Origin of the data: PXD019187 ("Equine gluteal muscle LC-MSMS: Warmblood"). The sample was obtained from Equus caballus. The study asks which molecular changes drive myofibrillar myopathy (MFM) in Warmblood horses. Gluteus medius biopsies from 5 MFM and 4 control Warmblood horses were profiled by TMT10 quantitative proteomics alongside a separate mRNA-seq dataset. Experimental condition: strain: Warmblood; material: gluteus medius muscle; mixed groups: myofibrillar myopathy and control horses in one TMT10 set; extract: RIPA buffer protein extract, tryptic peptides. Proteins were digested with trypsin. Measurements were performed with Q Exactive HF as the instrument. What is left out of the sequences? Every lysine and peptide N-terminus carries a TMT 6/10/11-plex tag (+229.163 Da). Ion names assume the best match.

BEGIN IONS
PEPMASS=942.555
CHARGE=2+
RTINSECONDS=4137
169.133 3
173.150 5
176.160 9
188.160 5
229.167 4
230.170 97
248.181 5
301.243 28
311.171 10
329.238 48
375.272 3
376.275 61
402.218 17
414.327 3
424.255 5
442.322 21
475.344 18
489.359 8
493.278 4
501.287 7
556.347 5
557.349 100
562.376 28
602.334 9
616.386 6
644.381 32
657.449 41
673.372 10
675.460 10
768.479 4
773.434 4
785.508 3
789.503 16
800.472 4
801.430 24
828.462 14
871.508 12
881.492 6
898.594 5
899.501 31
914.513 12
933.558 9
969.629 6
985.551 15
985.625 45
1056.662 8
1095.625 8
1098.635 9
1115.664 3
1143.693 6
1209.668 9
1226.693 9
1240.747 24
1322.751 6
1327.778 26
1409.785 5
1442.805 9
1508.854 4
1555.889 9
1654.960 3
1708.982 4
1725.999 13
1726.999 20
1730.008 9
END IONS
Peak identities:
| m/z | ion |
|---|---|
| 376.275 | y1 +K |
| 475.344 | y2 +V |
| 562.376 | y3 +S |
| 675.460 | y4 +L |
| 789.503 | y5 +N |
| 985.625 | y7 +PV |
| 1056.662 | y8 +A |
| 1143.693 | y9 +S |
| 1240.747 | y10 +P |
| 1327.778 | y11 +S |
| 1442.805 | y12 +D |
| 1555.889 | y13 +L |
| 329.238 | b1 +V |
| 442.322 | b2 +L |
| 557.349 | b3 +D |
| 644.381 | b4 +S |
| 828.462 | b6 +PS |
| 899.501 | b7 +A |
| 1095.625 | b9 +PV |
| 1209.668 | b10 +N |
| 1322.751 | b11 +L |
| 1409.785 | b12 +S |
| 1508.854 | b13 +V |
| 657.449 | y4-H2O |
| 881.492 | b7-H2O |
| 301.243 | a1 |
| 414.327 | a2 |
| 616.386 | a4 |
| 800.472 | a6 |
| 871.508 | a7 |
| 933.558 | parent-H2O(2+) |
| 311.171 | internal-PVN |
| 424.255 | internal-PVNL |
| 230.170 | whole tag |
Suggested sequence: VLDSPSAPVNLSVK
Certainty: 99%
Mods: only the fixed ones
Formula: C79[13C]8H148N18[15N]2O25
Calculated monoisotopic mass: 1883.1134 Da
Bonds covered: 12 of 13
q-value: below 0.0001
Order not shown by the fragments: P8-V9
Probably co-isolated: GDVTAQIALQPALK [z=2] - b2 402.218, y2 489.359, b3 501.287, b4 602.334, b5 673.372, y5 785.508, b6 801.430, y6 898.594, b7 914.513, y7 969.629, b8 985.551, b9 1098.635, b10 1226.693